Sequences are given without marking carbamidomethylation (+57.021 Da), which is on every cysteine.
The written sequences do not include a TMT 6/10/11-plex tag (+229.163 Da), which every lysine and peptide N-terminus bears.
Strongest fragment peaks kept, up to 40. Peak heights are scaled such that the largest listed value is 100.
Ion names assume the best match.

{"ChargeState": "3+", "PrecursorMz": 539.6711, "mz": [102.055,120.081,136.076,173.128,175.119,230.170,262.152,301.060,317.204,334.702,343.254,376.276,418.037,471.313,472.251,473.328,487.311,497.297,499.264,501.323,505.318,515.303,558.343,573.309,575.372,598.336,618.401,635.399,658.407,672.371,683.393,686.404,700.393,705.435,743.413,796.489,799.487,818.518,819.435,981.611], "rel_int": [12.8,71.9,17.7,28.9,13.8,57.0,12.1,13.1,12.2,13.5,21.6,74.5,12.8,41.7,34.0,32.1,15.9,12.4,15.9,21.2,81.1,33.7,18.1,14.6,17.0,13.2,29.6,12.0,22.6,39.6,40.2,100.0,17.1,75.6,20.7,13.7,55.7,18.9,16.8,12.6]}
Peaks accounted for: b4 (686.404), y2 (505.318), y4 (705.435), y1 (376.276), intact tag (230.170), b5 (799.487), b2 (471.313), y3 (618.401), a4 (658.407), b1 (343.254), y5 (818.518), b3 (558.343), y2-H2O (487.311), imm E (102.055)
Peptide call: LQSQLLSIEK
Conf.: tentative
Lower-ranked matches: LQSQLLSLEK (tentative)

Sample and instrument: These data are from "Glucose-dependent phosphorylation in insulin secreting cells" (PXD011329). The sample comes from Rattus norvegicus. Sample details: strain: INS-1E; material: cell lysate; medium: Krebs-Ringer bicarbonate HEPES buffer; multiplexed conditions: high glucose 16.7 mM and low glucose 2.5 mM at 5, 30 and 60 min. Digestion: trypsin. The data come from LTQ Orbitrap Elite.